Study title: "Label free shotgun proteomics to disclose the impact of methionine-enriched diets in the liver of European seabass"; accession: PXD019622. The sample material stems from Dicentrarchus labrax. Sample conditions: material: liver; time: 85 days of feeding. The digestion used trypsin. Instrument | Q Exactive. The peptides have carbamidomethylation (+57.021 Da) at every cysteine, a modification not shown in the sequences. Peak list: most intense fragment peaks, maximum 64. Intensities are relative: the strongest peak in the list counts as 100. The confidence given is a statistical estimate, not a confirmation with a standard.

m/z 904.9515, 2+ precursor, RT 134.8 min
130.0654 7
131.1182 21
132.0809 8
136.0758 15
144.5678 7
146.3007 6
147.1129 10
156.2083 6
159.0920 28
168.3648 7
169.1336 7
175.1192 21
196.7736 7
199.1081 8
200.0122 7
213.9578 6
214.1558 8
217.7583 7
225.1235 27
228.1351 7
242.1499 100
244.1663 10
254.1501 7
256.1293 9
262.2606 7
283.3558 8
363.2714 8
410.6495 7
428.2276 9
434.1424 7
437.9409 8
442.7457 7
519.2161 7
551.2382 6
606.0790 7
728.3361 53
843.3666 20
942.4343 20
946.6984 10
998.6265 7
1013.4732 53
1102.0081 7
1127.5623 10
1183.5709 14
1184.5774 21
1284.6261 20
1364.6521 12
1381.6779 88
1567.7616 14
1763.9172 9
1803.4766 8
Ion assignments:
  175.1192 y1 +R
  728.3361 y5
  843.3666 y6 +D
  942.4343 y7 +V
  1013.4732 y8 +A
  1183.5709 y10 +GL
  1284.6261 y11 +T
  1381.6779 y12 +P
  1567.7616 y13 +W
  242.1499 b2 +IQ
  428.2276 b3 +W
  1364.6521 y12-17
  225.1235 b2-17
  214.1558 a2
  199.1081 PT internal
  256.1293 PTG internal
  136.0758 Imm-Y
  159.0920 Imm-W
  1184.5774 y10 isotope
Suggested sequence: IQWPTGLAVDYFNER (99%)
Calculated monoisotopic mass: 1807.8893 Da; Mass error: -0.5 ppm; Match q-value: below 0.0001; Residues the ladder does not order: I1-Q2, G6-L7, Y11-E14